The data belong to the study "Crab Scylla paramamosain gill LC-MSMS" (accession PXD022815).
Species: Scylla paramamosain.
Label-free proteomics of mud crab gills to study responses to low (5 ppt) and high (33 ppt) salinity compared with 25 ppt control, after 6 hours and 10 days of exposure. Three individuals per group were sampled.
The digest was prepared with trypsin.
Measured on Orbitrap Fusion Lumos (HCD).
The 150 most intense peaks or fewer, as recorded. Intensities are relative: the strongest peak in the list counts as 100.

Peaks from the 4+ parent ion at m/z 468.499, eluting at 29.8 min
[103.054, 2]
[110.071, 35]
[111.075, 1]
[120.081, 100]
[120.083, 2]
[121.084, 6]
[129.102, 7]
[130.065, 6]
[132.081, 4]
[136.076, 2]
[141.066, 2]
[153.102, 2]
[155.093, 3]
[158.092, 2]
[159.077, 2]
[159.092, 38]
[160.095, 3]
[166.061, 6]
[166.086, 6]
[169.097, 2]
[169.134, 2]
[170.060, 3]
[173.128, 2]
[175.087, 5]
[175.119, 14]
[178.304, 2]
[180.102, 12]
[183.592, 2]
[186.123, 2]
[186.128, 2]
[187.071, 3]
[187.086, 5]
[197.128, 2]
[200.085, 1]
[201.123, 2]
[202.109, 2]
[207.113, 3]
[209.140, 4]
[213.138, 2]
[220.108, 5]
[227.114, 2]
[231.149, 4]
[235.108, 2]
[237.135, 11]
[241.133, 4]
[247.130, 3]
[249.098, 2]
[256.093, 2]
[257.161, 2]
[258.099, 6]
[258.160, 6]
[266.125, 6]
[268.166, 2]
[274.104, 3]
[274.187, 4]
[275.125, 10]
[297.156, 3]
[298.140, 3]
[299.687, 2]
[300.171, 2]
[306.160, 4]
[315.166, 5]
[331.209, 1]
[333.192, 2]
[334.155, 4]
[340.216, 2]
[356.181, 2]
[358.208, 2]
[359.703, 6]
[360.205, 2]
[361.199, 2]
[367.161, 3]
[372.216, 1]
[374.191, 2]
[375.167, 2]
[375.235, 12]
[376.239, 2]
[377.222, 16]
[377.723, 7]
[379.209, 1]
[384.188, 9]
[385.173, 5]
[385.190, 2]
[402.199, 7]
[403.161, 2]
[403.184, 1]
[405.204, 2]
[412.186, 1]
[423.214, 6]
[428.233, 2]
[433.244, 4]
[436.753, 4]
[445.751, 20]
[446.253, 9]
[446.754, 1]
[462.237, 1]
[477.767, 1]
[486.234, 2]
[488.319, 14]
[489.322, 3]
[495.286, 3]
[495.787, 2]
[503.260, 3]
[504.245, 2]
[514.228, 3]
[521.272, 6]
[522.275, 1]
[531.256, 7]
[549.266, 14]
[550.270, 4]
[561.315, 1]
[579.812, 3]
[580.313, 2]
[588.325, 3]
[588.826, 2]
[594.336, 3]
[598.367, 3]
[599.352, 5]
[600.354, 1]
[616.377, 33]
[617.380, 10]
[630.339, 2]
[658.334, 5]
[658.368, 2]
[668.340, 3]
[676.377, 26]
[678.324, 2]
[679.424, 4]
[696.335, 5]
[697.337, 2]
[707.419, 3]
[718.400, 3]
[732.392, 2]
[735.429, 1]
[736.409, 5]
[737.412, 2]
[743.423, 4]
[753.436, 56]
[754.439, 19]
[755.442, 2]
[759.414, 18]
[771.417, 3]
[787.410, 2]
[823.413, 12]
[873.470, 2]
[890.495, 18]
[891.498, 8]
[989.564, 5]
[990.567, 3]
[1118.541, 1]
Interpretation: KGESFFWVHHQLTVR
Conf.: near certain
Theoretical neutral mass: 1869.9638 Da; Intensity explained: 72%; Bonds covered: 13 of 14; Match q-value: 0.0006; Residues whose order the peaks leave open: K1-G2
Peak annotations: immonium F = 120.081; y(6)+ = 753.436; immonium W = 159.092; immonium H = 110.071; y(5)+ = 616.377; y(7)++ = 445.751; y(6)+ isotope = 754.439; y(7)+ = 890.495; y(6)++ = 377.222; y(4)+ = 488.319; y(1)+ = 175.119; b(5)+ = 549.266; y(3)+ = 375.235; int. VH = 237.135; y(5)+ isotope = 617.380; int. HH = 275.125; y(7)++ isotope = 446.253; b(4)-H2O+ = 384.188; y(7)+ isotope = 891.498; b(5)-H2O+ = 531.256; y(6)++ isotope = 377.723; b(4)+ = 402.199; int. HQ = 266.125; immonium F isotope = 121.084; int. WVH = 423.214; a(5)+ = 521.272; b(4)-NH3+ = 385.173; b(3)+ = 315.166; y(5)-NH3+ = 599.352; b(6)+ = 696.335; y(8)+ = 989.564; y(6)-NH3+ = 736.409; int. FW = 334.155; y(2)+ = 274.187; int. FW-CO = 306.160; b(5)+ isotope = 550.270; int. VH-CO = 209.140; b(3)-H2O+ = 297.156; int. SF-CO = 207.113; y(8)++ = 495.286; int. HH-CO = 247.130; y(4)+ isotope = 489.322; immonium W isotope = 160.095; y(9)++ = 588.325; y(5)-H2O+ = 598.367; int. GE = 187.071; y(8)+ isotope = 990.567; a(6)+ = 668.340; y(9)-NH3++ = 579.812; int. GES = 274.104; b(3)-NH3+ = 298.140; int. TV-CO = 173.128; y(6)+ 2nd isotope = 755.442; int. GES-H2O = 256.093; y(2)-NH3+ = 257.161; y(1)-NH3+ = 158.092; int. VHH = 374.191; y(9)++ isotope = 588.826; int. GE-CO = 159.077; b(6)+ isotope = 697.337; b(6)-H2O+ = 678.324; y(3)+ isotope = 376.239; y(3)-NH3+ = 358.208; b(4)-H2O+ isotope = 385.190; b(2)+ = 186.123; y(9)-NH3++ isotope = 580.313; y(8)++ isotope = 495.787; b(2)-NH3+ = 169.097; int. TV = 201.123; y(5)-H2O++ = 299.687; y(6)-NH3+ isotope = 737.412; y(7)-NH3+ = 873.470; int. SF = 235.108; y(5)-NH3+ isotope = 600.354; immonium H isotope = 111.075; b(9)+ = 1118.541; int. HQL = 379.209; a(5)+ isotope = 522.275; y(7)++ 2nd isotope = 446.754; y(6)-H2O+ = 735.429; int. HHQ = 403.184